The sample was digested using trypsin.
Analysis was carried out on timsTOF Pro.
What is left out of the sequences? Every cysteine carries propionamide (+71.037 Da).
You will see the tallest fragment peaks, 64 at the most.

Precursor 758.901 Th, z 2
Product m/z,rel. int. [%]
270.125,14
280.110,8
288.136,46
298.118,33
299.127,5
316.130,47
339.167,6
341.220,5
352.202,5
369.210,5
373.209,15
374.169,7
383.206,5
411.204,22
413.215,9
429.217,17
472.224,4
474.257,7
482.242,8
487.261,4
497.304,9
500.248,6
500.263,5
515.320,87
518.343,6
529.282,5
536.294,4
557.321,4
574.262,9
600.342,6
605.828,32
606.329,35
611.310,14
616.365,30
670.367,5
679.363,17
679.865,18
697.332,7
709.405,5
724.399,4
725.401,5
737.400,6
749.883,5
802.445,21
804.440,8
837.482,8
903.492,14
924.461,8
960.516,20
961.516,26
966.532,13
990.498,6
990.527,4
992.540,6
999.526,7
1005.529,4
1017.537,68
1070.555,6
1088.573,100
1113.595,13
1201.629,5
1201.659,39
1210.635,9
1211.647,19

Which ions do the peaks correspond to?
515.320 -> y_5, 616.365 -> y_6 +T, 802.445 -> y_7 +W, 903.492 -> y_8 +T, 960.516 -> y_9 +G, 1017.537 -> y_10 +G, 1088.573 -> y_11 +A, 1201.659 -> y_12 +I, 316.130 -> b_2 +EW, 429.217 -> b_3 +I, 500.248 -> b_4 +A, 497.304 -> y_5-H2O, 999.526 -> y_10-H2O, 500.263 -> y_10-H2O^2+, 1070.555 -> y_11-H2O, 298.118 -> b_2-H2O, 411.204 -> b_3-H2O, 482.242 -> b_4-H2O, 697.332 -> b_7-H2O, 288.136 -> a_2, 749.883 -> parent-H2O^2+

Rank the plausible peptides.
* EWIAGGTWTPSALK (0.99)

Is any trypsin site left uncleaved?
There are none.